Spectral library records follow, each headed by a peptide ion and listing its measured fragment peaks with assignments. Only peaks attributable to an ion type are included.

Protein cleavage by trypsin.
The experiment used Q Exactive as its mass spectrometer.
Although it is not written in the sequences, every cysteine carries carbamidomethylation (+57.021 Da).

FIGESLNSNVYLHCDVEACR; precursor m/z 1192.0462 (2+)
175.119 232 y1
187.072 55 GE internal
202.082 47 NS internal
233.165 328 a2
261.160 226 b2
274.103 97 GES internal
276.066 40 CD internal
300.156 48 IGE internal
318.181 65 b3
335.149 90 y2
406.186 507 y3
419.228 43 a4
447.222 48 b4
535.230 286 y4
634.297 540 y5
749.324 228 y6
909.355 488 y7
1046.414 999 y8
1159.498 542 y9
1322.561 902 y10
1421.626 230 y11
1535.667 149 y12
1622.700 251 y13
1736.746 405 y14
Chance of being right: 99%

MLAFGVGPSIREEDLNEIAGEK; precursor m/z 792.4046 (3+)
173.129 66 SI-CO internal
185.129 42 LA internal
187.072 27 GE internal
191.118 82 AF-CO internal
201.124 32 SI internal
205.097 34 FG internal
217.137 999 a2
219.113 46 AF internal
228.135 13 LN internal
243.134 27 EI internal
244.093 14 NE internal
245.132 527 b2
258.145 29 y2-H2O
276.135 77 AFG internal
276.156 35 y2
298.177 12 PSI internal
315.167 12 y3-H2O
316.169 319 b3
332.197 12 LAF internal
333.177 240 y3
389.219 14 LAFG internal
404.214 267 y4
517.299 85 y5
646.341 24 y6
760.385 12 y7
850.430 24 y15^2+
873.470 74 y8
878.939 58 y16^2+
928.474 23 y17^2+
956.985 63 y18^2+
988.495 35 y9
1030.519 38 y19^2+
1066.039 53 y20^2+
Chance of being right: 99%

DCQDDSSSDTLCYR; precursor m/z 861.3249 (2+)
133.043 169 imm(C(cam))
175.119 702 y1
248.070 279 a2
276.065 999 b2
338.182 271 y2
359.119 220 QDD internal
404.124 122 b3
498.213 672 y3
611.296 202 y4
712.345 840 y5
914.402 691 y7
1001.438 898 y8
1088.465 768 y9
1203.496 574 y10
1318.518 813 y11
1428.566 171 y12-H2O
Chance of being right: 99%

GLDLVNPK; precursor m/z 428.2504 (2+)
70.066 130 imm(P)
72.082 152 imm(V)
84.081 210 imm(K-NH3)
86.097 903 imm(L/I)
88.040 27 imm(D)
129.103 266 y1-H2O
130.086 87 y1-NH3
143.118 999 a2
147.113 186 y1
171.113 248 b2
201.123 91 LD-CO internal
214.119 23 VN internal
226.155 32 y2-H2O
229.118 96 LD internal
244.166 269 y2
286.140 90 b3
328.187 19 DLV internal
341.182 60 y3-NH3
358.209 126 y3
457.276 74 y4
570.362 73 y5
685.389 150 y6
Chance of being right: 99%